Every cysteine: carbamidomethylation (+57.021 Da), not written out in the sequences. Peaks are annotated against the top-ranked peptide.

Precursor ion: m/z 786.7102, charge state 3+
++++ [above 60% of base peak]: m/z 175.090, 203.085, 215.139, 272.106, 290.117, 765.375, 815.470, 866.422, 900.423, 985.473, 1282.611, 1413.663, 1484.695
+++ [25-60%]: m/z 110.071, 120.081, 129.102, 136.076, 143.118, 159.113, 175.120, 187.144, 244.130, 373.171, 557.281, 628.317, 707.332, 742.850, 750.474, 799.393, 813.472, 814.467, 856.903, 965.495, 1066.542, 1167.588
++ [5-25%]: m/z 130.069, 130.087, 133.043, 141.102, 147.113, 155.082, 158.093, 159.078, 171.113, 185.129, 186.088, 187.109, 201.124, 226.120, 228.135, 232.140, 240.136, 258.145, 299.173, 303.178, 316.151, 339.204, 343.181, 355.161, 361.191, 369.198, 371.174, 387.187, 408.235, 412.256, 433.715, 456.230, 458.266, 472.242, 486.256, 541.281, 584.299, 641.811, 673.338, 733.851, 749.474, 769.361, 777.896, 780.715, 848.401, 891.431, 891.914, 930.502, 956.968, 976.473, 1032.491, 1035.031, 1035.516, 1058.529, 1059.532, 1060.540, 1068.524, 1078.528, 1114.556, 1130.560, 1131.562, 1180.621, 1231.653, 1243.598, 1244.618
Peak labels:
m/z 175.12: y1 +R
m/z 232.14: y2 +G
m/z 369.20: y3 +H
m/z 456.23: y4 +S
m/z 557.28: y5 +T
m/z 628.32: y6 +A
m/z 765.38: y7 +H
m/z 866.42: y8 +T
m/z 433.72: y8++
m/z 965.50: y9 +V
m/z 1066.54: y10 +T
m/z 1167.59: y11 +T
m/z 584.30: y11++
m/z 1282.61: y12 +D
m/z 641.81: y12++
m/z 1413.66: y13 +M
m/z 707.33: y13++
m/z 1484.70: y14 +A
m/z 742.85: y14++
m/z 799.39: y15++ +I
m/z 856.90: y16++ +D
m/z 900.42: y17++ +S
m/z 956.97: y18++ +L
m/z 985.47: y19++ +G
m/z 1078.53: y21++ +SV
m/z 203.09: b2 +MA
m/z 290.12: b3 +S
m/z 158.09: y1-NH3
m/z 733.85: y14-H2O++
m/z 891.91: y17-NH3++
m/z 976.47: y19-H2O++
m/z 272.11: b3-H2O
m/z 371.17: b4-H2O
m/z 541.28: b6-H2O
m/z 175.09: a2
m/z 780.72: p-H2O+++
m/z 143.12: int(GL-CO)
m/z 159.08: int(AS)
m/z 159.11: int(SV-CO)
m/z 171.11: int(GL)
m/z 185.13: int(IA)
m/z 187.11: int(SV)
m/z 201.12: int(LS)
m/z 226.12: int(SVG-H2O)
m/z 240.14: int(ASV-H2O)
m/z 244.13: int(SVG)
m/z 258.15: int(ASV)
m/z 316.15: int(LSD)
m/z 373.17: int(GLSD)
m/z 387.19: int(SDIA)
m/z 110.07: imm H
Proposed sequence: MASVGLSDIAMDTTVTHATSHGR, 99%
Modifications: none | Elemental formula: C96H160N30O35S2 | Precursor error: -0.7 ppm | Share of listed intensity explained: 66% | Bond coverage: 21 of 22 | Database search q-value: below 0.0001 | Protein's organism: Homo sapiens | Order not fixed by the main ion series: M1-A2

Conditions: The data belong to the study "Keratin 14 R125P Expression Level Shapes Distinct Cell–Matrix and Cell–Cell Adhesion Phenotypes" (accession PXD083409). The sample is from Homo sapiens. Sample details: material: integrin adhesion complexes from keratinocytes; time: 72 h culture; extract: DTBP-crosslinked integrin adhesion complex isolation, in-gel trypsin digestion. The proteins were cleaved with trypsin. What were the spectra measured on? Q Exactive HF.